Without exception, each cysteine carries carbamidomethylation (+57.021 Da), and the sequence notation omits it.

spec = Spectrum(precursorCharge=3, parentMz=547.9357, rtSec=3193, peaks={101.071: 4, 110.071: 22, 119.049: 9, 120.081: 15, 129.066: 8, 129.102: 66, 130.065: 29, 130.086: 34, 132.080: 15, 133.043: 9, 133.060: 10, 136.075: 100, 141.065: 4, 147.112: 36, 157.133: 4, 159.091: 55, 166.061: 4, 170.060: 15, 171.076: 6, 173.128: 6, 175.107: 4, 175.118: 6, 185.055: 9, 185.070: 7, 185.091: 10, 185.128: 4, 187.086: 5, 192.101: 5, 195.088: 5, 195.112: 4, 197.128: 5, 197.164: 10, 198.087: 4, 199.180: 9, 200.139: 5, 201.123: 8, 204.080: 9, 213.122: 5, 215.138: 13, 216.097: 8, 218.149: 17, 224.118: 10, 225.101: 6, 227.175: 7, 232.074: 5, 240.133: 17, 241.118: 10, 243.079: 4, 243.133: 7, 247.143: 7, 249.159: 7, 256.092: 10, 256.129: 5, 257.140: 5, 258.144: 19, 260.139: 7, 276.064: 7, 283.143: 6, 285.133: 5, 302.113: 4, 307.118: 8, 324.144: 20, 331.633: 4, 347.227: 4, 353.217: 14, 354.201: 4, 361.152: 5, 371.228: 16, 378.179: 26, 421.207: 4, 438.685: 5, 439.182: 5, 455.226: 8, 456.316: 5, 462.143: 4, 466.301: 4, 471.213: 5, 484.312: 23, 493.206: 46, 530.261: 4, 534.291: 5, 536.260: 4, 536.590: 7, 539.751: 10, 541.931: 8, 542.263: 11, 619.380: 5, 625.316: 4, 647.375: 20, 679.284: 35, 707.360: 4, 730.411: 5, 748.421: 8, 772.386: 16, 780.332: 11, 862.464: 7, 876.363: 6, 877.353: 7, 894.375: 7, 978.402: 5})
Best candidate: KEILYTNTWDCAK
Est. probability: 99%
Monoisotopic mass: 1640.7868 Da | Bond coverage: 11 of 12 | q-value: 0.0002 | Taxon: Brugia malayi | Order taken from the database: K1-E2
Peak identities:
| m/z | ion |
|---|---|
| 129.10 | y1-18 |
| 130.09 | y1-17 |
| 133.04 | C(cam) immonium |
| 136.08 | Y immonium |
| 147.11 | y1 |
| 159.09 | W immonium |
| 198.09 | internal TN-18 |
| 199.18 | internal IL-28 |
| 200.14 | y2-18 |
| 201.12 | y2-17 |
| 204.08 | internal CA-28 |
| 215.14 | internal EI-28 |
| 216.10 | internal TN |
| 218.15 | y2 |
| 227.18 | internal IL |
| 232.07 | internal CA |
| 240.13 | b2-18 |
| 241.12 | b2-17 |
| 243.13 | internal EI |
| 258.14 | b2 |
| 276.06 | internal DC |
| 302.11 | internal WD |
| 331.63 | y5-17^2+ |
| 353.22 | b3-18 |
| 354.20 | b3-17 |
| 361.15 | y3-17 |
| 371.23 | b3 |
| 378.18 | y3 |
| 438.69 | y7-18^2+ |
| 439.18 | y7-17^2+ |
| 456.32 | a4 |
| 462.14 | internal WDC |
| 466.30 | b4-18 |
| 484.31 | b4 |
| 493.21 | y4 |
| 541.93 | prec-18^3+ |
| 542.26 | prec-17^3+ |
| 619.38 | a5 |
| 647.38 | b5 |
| 679.28 | y5 |
| 730.41 | b6-18 |
| 748.42 | b6 |
| 780.33 | y6 |
| 862.46 | b7 |
| 876.36 | y7-18 |
| 877.35 | y7-17 |
| 894.38 | y7 |
| 978.40 | y8-17 |

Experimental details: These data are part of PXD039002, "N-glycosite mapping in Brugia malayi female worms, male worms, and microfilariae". organism=Brugia malayi. Digestion was done with trypsin. Instrument: Q Exactive; fragmentation: HCD.